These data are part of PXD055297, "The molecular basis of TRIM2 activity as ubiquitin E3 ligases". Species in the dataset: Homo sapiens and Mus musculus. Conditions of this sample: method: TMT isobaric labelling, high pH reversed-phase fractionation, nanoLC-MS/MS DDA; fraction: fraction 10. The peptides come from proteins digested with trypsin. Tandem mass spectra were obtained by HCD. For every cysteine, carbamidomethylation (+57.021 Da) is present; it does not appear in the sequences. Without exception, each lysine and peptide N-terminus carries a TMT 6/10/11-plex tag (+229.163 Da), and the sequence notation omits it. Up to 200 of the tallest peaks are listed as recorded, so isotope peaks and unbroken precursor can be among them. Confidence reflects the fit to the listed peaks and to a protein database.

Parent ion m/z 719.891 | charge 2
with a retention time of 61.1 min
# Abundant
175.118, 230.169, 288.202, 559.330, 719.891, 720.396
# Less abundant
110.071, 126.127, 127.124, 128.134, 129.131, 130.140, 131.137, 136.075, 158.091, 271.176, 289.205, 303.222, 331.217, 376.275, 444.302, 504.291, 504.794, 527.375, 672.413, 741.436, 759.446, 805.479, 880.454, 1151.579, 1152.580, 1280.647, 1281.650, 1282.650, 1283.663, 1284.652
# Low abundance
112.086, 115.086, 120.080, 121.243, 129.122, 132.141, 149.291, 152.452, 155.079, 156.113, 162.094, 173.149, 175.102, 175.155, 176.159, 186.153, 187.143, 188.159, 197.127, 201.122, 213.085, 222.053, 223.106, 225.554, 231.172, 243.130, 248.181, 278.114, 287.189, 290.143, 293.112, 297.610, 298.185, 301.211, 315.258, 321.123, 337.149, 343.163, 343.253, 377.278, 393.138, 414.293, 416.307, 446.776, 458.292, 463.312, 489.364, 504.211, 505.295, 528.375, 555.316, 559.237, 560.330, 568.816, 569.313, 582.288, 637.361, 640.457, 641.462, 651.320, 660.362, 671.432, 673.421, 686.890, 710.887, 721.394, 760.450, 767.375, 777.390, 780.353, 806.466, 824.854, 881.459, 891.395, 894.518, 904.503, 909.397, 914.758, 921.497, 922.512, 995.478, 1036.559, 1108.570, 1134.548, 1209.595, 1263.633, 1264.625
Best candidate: TLDLSYNDIR
Confidence: 0.99
Chemical formula: C60[13C]4H104N15[15N]O21; Calculated mass: 1437.7666 Da; Explained intensity: 74%; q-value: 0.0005; Protein match: Leucine-rich repeat-containing G-protein coupled receptor 4 (Lgr4, A2ARI4); Residues: 347-356; Species: Mus musculus; Precursor neutral mass: 1437.767 Da; Stretches of unproven order: none
Peak identities: 175.118 [y1] | 288.202 [y2] | 767.375 [y6] | 880.454 [y7] | 995.478 [y8] | 1108.570 [y9] | 331.217 [b1] | 444.302 [b2] | 559.330 [b3] | 672.413 [b4] | 759.446 [b5] | 922.512 [b6] | 1036.559 [b7] | 1151.579 [b8] | 158.091 [y1-NH3] | 271.176 [y2-NH3] | 741.436 [b5-H2O] | 904.503 [b6-H2O] | 1134.548 [b8-NH3] | 303.222 [a1] | 416.307 [a2] | 894.518 [a6] | 710.887 [prec-H2O²⁺] | 719.891 [prec²⁺] | 201.122 [internal LS] | 278.114 [internal YN] | 343.163 [internal NDI] | 393.138 [internal YND] | 112.086 [imm(R-NH3)] | 136.075 [imm(Y)] | 230.169 [tag ion] | 126.127 [tag reporter] | 127.124 [tag reporter] | 128.134 [tag reporter] | 129.131 [tag reporter] | 130.140 [tag reporter] | 131.137 [tag reporter] | 132.141 [tag reporter iso1] | 231.172 [tag ion iso1] | 289.205 [y2 iso1] | 560.330 [b3 iso1] | 673.421 [b4 iso1] | 720.396 [prec²⁺ iso1] | 760.450 [b5 iso1] | 881.459 [y7 iso1] | 1152.580 [b8 iso1]